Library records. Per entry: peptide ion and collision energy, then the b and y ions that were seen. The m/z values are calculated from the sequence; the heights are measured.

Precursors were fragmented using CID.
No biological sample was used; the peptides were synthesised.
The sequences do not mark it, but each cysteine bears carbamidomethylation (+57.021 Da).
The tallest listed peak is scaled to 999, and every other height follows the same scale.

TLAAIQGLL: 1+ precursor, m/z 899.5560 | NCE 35
[768.461 999] (b8)
[470.297 646] (b5)
[655.377 259] (b7)
[430.266 247] (y4)
[598.356 165] (b6)
[685.424 106] (y7)
[543.350 82] (y5)
[357.213 71] (b4)
[614.387 47] (y6)
[286.176 24] (b3)

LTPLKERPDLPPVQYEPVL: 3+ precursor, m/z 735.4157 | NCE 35
[939.012 999] (b16²⁺)
[1037.073 230] (b18²⁺)
[792.959 160] (b14²⁺)
[328.223 110] (y3)
[874.491 110] (b15²⁺)
[995.554 80] (y17²⁺)
[582.343 70] (b10²⁺)
[682.413 50] (b6)
[620.329 30] (y5)
[1041.562 30] (y9)
[457.266 10] (y4)
[630.869 10] (b11²⁺)
[748.388 10] (y6)

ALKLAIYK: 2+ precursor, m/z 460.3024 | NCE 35
[368.242 999] (y6²⁺)
[607.381 809] (y5)
[735.476 779] (y6)
[424.784 490] (y7²⁺)
[494.297 360] (y4)
[426.307 230] (b4)
[310.176 210] (y2)
[773.492 200] (b7)
[610.429 190] (b6)
[185.128 100] (b2)
[423.260 100] (y3)
[147.113 80] (y1)
[497.345 70] (b5)
[313.223 60] (b3)
[387.250 20] (b7²⁺)
[848.560 20] (y7)

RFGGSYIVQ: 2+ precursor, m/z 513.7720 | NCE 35
[880.468 999] (b8)
[781.399 539] (b7)
[246.145 250] (y2)
[440.737 240] (b8²⁺)
[505.252 110] (b5)
[147.076 70] (y1)
[391.203 70] (b7²⁺)
[668.315 50] (b6)
[359.229 30] (y3)

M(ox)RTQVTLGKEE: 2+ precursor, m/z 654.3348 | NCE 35
[580.808 999] (b10²⁺)
[846.450 494] (b7)
[903.478 329] (y8)
[632.318 270] (b5)
[462.219 200] (y4)
[733.366 165] (b6)
[1031.567 141] (b9)
[676.351 129] (y6)
[575.304 94] (y5)
[405.198 82] (y3)
[516.287 59] (b9²⁺)
[533.250 47] (b4)
[775.420 35] (y7)
[277.103 24] (y2)
[1004.526 24] (y9)
[304.144 12] (b2)

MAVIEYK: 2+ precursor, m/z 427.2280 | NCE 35
[651.371 999] (y5)
[552.303 450] (y4)
[722.408 440] (y6)
[203.085 390] (b2)
[302.153 210] (b3)
[310.176 210] (y2)
[544.280 80] (b5)
[439.219 60] (y3)
[415.237 40] (b4)
[326.189 30] (y5²⁺)
[707.343 10] (b6)

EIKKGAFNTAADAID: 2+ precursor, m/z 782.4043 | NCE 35
[715.886 999] (b14²⁺)
[623.825 779] (b12²⁺)
[659.344 414] (b13²⁺)
[717.883 268] (y14²⁺)
[1060.579 268] (b10)
[661.341 171] (y13²⁺)
[627.382 146] (b6)
[774.451 146] (b7)
[1131.616 146] (b11)
[989.541 122] (b9)
[1193.580 122] (y12)
[1246.643 122] (b12)
[888.494 97] (b8)
[371.229 73] (b3)
[499.324 49] (b4)
[504.230 49] (y5)
[530.793 49] (b10²⁺)
[566.311 49] (b11²⁺)
[597.293 49] (y12²⁺)
[676.315 49] (y7)
[1065.485 49] (y11)
[1317.680 49] (b13)
[247.129 24] (y2)
[556.345 24] (b5)
[575.267 24] (y6)
[937.426 24] (y9)
[1321.675 24] (y13)

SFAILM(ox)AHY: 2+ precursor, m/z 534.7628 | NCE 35
[650.297 999] (y5)
[834.418 889] (y7)
[306.145 500] (b3)
[235.108 410] (b2)
[763.381 410] (y6)
[419.229 400] (b4)
[390.177 130] (y3)
[417.713 130] (y7²⁺)
[319.140 100] (y2)
[679.348 70] (b6)
[444.226 60] (b8²⁺)
[491.247 40] (y8²⁺)
[887.444 40] (b8)
[182.081 20] (y1)
[750.385 20] (b7)
[325.652 10] (y5²⁺)

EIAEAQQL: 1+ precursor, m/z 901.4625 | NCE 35
[770.368 999] (b7)
[642.309 509] (b6)
[659.336 370] (y6)
[388.219 140] (y3)
[514.251 130] (b5)
[588.299 130] (y5)
[459.256 110] (y4)
[443.214 40] (b4)
[772.420 20] (y7)
[260.160 10] (y2)

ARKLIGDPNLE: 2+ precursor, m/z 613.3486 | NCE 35
[754.457 999] (b7)
[472.240 659] (y4)
[539.822 490] (b10²⁺)
[582.409 140] (b5)
[483.280 110] (b9²⁺)
[469.325 40] (b4)
[965.553 40] (b9)
[261.145 30] (y2)
[639.430 30] (b6)
[757.373 30] (y7)
[228.146 20] (b2)
[375.187 20] (y3)
[644.289 20] (y6)
[851.510 20] (b8)
[356.240 10] (b3)
[587.267 10] (y5)
[870.457 10] (y8)

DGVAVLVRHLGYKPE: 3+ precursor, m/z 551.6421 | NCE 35
[691.401 999] (y12²⁺)
[606.348 505] (y10²⁺)
[655.883 471] (y11²⁺)
[593.293 161] (y5)
[272.124 149] (b3)
[245.113 138] (y2)
[530.817 115] (b10²⁺)
[343.161 103] (b4)
[474.275 80] (b9²⁺)
[500.272 80] (y8²⁺)
[706.377 80] (y6)
[740.935 80] (y13²⁺)
[442.230 57] (b5)
[704.907 46] (b13²⁺)
[843.436 46] (y7)
[422.222 34] (y7²⁺)
[753.433 34] (b14²⁺)
[810.483 34] (b8)
[947.542 34] (b9)
[373.208 23] (y3)
[536.271 23] (y4)
[640.859 23] (b12²⁺)
[173.056 11] (b2)
[353.692 11] (y6²⁺)
[559.327 11] (b11²⁺)
[654.382 11] (b7)

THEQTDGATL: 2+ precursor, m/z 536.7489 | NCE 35
[840.348 999] (b8)
[471.202 859] (b9²⁺)
[233.150 490] (y2)
[941.396 230] (b9)
[496.215 120] (b4)
[712.290 120] (b6)
[420.678 100] (b8²⁺)
[476.235 80] (y5)
[597.263 70] (b5)
[577.283 60] (y6)
[769.311 40] (b7)
[239.114 20] (b2)
[304.187 20] (y3)
[361.208 20] (y4)
[486.225 20] (y9²⁺)
[368.156 10] (b3)
[705.341 10] (y7)